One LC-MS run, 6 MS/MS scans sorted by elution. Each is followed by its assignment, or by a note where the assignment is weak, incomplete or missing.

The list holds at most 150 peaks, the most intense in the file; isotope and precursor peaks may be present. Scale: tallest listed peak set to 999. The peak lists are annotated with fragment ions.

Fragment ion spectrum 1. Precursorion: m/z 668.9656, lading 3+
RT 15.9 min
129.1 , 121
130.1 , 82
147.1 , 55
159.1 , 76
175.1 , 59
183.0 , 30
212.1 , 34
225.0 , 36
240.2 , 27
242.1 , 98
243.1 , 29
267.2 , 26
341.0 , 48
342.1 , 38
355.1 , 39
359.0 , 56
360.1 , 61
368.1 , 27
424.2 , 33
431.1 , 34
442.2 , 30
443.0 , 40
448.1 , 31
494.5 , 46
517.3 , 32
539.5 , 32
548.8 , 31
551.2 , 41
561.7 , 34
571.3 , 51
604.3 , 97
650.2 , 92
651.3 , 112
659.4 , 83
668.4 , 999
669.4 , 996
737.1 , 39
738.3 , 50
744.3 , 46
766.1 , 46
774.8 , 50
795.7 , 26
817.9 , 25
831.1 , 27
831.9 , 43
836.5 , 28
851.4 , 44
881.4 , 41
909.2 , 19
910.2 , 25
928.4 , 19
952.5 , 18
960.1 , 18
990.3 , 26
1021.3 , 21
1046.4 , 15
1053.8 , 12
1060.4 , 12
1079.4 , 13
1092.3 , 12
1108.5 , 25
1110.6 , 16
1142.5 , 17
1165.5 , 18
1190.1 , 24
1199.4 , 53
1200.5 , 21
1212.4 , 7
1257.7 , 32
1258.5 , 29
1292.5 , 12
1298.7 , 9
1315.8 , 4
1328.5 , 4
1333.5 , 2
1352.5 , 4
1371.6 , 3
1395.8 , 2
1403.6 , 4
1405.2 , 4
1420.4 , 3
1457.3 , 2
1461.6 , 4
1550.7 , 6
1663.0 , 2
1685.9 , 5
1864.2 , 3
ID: no reliable match
Observed mass: 2003.875 Da

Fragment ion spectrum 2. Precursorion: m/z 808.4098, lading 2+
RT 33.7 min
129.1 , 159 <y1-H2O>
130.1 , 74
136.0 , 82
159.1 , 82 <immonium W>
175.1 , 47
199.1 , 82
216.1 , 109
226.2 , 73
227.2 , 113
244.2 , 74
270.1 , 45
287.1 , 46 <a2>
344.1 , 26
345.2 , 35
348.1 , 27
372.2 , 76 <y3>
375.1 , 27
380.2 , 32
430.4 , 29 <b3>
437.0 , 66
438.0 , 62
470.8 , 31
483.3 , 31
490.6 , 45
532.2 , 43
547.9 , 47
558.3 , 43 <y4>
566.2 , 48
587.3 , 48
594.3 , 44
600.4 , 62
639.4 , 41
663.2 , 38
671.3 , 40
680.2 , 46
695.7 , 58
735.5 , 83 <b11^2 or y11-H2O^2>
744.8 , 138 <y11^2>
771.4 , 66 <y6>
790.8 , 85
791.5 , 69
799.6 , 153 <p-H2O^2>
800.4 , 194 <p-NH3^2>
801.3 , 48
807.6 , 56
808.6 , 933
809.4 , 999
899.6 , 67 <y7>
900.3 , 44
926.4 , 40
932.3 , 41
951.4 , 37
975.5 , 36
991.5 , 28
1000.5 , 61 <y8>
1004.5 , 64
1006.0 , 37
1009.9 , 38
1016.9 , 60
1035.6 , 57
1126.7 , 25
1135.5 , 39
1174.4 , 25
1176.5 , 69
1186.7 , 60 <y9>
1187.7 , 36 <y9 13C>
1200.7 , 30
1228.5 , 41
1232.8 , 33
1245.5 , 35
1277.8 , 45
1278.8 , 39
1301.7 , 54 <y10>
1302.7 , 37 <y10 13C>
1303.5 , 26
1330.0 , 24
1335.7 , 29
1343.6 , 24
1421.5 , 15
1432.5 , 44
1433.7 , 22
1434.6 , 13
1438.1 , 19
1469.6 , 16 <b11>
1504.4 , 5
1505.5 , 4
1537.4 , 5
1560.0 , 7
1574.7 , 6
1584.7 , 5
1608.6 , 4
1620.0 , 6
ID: QWDWTQGRWPKK
Certainty: strong, 95%
Modified residues: none
Chemical formula: C76H106N22O18
Observed mass: 1614.805 Da
Stretches of unproven order: G7-R8, P10-K11

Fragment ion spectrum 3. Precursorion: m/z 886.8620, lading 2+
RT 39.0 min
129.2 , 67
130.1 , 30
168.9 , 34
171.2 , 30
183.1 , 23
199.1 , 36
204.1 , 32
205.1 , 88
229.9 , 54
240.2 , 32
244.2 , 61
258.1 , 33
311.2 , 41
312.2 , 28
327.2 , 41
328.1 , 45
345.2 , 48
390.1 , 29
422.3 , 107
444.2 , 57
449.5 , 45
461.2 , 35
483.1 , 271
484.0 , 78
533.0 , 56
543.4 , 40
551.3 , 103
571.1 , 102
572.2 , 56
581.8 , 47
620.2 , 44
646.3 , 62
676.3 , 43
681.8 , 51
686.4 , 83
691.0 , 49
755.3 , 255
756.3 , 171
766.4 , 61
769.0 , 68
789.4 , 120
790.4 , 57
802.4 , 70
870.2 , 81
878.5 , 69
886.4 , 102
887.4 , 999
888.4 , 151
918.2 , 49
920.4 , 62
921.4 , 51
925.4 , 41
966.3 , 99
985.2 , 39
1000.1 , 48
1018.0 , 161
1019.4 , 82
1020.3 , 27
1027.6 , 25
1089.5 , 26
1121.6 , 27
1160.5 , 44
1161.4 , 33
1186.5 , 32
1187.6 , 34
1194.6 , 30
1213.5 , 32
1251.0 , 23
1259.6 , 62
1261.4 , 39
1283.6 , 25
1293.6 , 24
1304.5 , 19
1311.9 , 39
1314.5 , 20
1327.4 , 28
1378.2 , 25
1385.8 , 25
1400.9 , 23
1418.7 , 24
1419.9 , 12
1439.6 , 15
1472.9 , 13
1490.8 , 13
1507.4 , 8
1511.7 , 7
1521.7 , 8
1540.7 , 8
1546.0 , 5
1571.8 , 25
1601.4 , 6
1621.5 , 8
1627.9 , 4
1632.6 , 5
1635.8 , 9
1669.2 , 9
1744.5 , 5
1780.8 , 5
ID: unidentified
Observed mass: 1771.709 Da

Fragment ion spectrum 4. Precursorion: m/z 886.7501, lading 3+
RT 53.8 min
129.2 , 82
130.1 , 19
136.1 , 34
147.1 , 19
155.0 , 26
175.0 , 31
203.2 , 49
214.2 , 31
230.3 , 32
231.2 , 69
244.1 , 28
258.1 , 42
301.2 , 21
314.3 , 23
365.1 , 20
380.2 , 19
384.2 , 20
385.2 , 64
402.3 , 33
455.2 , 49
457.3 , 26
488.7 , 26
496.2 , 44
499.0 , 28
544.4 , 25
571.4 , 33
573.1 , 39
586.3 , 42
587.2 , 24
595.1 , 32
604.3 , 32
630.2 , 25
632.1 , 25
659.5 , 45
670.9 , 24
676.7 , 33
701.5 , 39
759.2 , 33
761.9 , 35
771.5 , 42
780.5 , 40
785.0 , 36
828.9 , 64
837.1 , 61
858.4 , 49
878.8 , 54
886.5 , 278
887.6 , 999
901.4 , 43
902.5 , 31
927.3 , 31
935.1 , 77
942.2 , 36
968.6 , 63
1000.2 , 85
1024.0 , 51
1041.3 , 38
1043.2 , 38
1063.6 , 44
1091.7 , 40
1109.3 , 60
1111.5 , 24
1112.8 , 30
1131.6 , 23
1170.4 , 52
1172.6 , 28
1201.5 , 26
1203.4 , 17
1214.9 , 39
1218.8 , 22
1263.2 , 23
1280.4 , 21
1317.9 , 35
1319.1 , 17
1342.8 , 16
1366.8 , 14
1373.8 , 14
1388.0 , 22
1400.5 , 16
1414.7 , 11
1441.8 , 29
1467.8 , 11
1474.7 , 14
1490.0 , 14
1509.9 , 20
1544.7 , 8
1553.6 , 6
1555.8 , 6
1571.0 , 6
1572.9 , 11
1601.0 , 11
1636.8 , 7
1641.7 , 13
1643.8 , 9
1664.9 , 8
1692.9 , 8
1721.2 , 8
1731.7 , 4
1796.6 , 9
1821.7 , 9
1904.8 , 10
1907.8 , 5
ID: unidentified
Observed mass: 2657.228 Da

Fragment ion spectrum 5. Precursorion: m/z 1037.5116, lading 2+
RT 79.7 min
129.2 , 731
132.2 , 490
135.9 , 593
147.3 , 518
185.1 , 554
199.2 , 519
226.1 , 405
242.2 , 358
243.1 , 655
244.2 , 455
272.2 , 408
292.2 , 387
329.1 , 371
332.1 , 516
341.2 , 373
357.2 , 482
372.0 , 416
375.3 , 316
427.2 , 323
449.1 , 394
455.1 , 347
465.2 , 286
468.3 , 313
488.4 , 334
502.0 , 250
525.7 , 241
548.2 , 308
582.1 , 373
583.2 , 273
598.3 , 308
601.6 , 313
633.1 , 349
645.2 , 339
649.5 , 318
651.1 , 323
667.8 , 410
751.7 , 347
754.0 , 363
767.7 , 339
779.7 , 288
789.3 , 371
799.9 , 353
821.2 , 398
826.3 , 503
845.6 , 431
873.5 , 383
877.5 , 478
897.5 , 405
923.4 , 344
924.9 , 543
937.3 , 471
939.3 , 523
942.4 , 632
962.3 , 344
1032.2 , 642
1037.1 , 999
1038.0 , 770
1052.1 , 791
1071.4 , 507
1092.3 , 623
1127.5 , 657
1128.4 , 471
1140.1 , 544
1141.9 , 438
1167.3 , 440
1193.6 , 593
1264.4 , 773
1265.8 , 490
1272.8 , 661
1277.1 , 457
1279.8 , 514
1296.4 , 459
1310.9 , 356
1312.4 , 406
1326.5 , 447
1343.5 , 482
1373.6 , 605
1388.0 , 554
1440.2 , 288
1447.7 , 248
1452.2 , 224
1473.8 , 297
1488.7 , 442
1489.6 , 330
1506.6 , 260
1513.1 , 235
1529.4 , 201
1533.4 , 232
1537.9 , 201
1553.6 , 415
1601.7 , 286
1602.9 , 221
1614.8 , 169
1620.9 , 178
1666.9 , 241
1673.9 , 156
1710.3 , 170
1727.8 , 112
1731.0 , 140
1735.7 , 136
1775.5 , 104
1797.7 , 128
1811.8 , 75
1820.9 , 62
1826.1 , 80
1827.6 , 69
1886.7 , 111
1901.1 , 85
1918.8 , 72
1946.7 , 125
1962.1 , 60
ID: no peptide assigned
Observed mass: 2073.009 Da

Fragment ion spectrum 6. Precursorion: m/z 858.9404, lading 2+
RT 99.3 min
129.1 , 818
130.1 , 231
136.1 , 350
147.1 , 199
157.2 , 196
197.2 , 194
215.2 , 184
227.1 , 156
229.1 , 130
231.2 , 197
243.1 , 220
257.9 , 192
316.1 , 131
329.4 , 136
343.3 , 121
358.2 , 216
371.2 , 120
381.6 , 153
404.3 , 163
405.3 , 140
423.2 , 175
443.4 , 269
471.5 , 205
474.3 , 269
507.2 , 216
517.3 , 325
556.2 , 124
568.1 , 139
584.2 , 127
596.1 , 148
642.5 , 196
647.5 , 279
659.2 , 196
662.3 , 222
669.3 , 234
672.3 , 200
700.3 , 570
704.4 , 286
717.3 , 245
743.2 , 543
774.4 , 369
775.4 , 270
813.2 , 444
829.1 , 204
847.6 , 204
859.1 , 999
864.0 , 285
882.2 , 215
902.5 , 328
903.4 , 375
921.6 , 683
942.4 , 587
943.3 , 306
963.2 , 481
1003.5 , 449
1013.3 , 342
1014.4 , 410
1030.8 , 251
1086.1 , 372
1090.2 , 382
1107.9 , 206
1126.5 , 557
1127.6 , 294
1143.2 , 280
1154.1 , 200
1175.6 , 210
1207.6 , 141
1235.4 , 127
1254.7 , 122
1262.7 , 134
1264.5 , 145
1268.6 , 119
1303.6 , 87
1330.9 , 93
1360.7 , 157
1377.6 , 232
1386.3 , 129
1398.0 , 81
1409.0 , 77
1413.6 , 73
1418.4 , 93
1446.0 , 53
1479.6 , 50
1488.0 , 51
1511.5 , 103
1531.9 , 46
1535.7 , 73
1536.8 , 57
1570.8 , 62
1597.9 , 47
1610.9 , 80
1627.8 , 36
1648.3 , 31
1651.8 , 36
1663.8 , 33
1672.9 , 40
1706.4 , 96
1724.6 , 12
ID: no reliable match
Observed mass: 1715.866 Da

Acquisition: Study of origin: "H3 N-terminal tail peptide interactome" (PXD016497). Species: Xenopus laevis. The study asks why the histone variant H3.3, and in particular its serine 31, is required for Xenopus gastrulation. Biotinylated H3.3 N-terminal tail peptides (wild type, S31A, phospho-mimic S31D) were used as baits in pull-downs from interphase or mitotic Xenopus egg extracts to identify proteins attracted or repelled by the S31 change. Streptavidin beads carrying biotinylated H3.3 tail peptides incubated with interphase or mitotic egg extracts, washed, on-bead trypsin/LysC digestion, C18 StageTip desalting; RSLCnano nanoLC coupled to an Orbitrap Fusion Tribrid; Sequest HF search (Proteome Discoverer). Conditions of this sample: material: egg extract; extract: biotinylated H3.3 N-terminal tail peptide pull-down, streptavidin beads. Enzyme: trypsin. Fragmented by HCD. Low-resolution MS/MS; allow 0.5 m/z on fragment masses.